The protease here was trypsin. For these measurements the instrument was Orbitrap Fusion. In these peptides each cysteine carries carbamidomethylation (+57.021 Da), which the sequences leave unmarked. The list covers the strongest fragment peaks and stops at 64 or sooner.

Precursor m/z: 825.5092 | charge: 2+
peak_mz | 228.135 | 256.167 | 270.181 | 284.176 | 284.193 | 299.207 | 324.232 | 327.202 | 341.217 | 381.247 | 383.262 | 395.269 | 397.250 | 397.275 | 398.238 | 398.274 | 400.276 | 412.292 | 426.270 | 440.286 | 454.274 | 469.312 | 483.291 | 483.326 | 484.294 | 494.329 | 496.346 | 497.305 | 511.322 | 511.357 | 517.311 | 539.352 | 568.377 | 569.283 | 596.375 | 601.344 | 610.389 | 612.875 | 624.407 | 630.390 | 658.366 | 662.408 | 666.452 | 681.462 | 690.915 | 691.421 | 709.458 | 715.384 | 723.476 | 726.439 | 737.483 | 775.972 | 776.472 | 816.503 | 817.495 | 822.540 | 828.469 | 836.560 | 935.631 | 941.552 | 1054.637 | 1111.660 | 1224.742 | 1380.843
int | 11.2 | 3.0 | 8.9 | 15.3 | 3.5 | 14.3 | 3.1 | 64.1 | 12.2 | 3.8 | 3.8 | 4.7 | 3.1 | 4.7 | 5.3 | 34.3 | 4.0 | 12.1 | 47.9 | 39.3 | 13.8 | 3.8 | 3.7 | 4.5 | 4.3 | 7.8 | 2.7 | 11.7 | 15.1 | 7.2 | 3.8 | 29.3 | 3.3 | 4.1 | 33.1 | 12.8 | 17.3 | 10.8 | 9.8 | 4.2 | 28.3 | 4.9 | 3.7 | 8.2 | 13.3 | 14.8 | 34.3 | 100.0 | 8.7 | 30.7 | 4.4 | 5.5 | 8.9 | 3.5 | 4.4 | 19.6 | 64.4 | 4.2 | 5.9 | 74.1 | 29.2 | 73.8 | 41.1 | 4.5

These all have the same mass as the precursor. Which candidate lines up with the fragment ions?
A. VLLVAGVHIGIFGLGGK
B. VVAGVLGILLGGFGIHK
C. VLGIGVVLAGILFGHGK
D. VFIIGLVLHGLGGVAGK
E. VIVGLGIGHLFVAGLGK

B.

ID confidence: high
Labelled peaks: 715.384: y7 | 941.552: y9 | 1111.660: y11 | 828.469: y8 | 327.202: b4 | 426.270: b5 | 1224.742: y12 | 709.458: b8 | 398.274: a5 | 596.375: b7 | 726.439: y15++ | 539.352: b6 | 1054.637: y10 | 658.366: y6 | 822.540: b9 | 691.421: y14++ 13C | 299.207: a4 | 454.274: y4 | 690.915: y14++ | 601.344: y5 | 341.217: int. AGVL | 228.135: int. VAG | 612.875: y12++ | 270.181: b3 | 776.472: y16++ 13C | 681.462: a8 | 511.357: a6 | 935.631: b10 | 775.972: y16++ | 662.408: y13++ | 1380.843: y14 | 383.262: int. VLGI | 816.503: precursor-H2O++ | 568.377: a7 | 397.250: y3